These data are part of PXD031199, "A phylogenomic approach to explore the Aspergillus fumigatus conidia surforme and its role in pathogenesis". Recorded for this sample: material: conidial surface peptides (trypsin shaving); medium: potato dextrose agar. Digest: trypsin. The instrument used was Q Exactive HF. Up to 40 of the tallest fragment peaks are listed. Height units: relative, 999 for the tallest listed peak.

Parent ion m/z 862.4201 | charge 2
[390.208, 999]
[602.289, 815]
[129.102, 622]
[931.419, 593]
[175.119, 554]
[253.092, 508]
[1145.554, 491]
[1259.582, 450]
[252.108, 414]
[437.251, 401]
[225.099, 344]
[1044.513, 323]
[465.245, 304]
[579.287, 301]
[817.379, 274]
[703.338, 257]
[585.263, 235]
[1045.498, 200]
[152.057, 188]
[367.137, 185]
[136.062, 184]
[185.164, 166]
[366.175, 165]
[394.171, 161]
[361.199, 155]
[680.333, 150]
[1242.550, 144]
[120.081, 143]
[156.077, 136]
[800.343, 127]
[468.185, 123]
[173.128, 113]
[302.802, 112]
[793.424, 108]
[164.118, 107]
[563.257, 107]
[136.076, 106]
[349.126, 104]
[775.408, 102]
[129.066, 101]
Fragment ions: 175.119 y1 +R; 390.208 y3 +TN; 602.289 y5 +PD; 703.338 y6 +T; 817.379 y7 +N; 931.419 y8 +N; 1044.513 y9 +L; 1145.554 y10 +T; 1259.582 y11 +N; 465.245 b4; 579.287 b5 +N; 680.333 b6 +T; 793.424 b7 +L; 585.263 y5-NH3; 800.343 y7-NH3; 775.408 b7-H2O; 185.164 a2; 437.251 a4; 225.099 int(DH-CO); 252.108 int(HN); 253.092 int(DH); 366.175 int(LDH); 367.137 int(DHN); 468.185 int(DHNT)
Proposed peptide: VLDHNTLNNTPDTNR (99%)
Precursor error: -1.7 ppm
Share of listed intensity explained: 76%
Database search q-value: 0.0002
Stretches of unproven order: V1-H4, P11-D12, T13-N14